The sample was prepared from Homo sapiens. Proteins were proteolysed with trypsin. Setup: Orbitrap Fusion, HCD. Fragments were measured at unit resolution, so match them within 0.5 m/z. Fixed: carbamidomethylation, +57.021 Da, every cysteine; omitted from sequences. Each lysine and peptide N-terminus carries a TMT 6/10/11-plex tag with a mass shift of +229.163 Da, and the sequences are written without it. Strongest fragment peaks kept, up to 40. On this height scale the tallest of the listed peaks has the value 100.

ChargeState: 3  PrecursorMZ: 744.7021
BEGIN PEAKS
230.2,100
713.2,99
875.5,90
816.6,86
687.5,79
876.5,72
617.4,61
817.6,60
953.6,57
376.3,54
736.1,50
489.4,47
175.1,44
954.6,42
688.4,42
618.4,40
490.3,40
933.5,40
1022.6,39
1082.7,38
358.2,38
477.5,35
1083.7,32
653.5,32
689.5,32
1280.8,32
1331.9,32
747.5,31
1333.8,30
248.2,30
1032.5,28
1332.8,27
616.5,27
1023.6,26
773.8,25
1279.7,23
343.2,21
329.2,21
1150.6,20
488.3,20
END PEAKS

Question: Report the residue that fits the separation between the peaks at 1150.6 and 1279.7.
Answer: Peak-to-peak difference 129.1; matches glutamate (E), residue mass 129.0.

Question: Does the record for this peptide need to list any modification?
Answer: No, nothing to report.

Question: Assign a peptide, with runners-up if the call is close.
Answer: QMQEEFQEHEAQLLSR (99%)

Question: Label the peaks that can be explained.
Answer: 175.1: y1, 488.3: y4, 616.5: y5, 687.5: y6, 816.6: y7, 953.6: y8, 477.5: y8++, 1082.7: y9, 358.2: b1, 489.4: b2, 617.4: b3, 875.5: b5, 1022.6: b6, 1150.6: b7, 1279.7: b8, 773.8: b10++, 688.4: y6 iso1, 954.6: y8 iso1, 1023.6: b6 iso1, 1083.7: y9 iso1

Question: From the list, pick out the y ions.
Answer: y1, y4, y5, y6, y7, y8 and y9.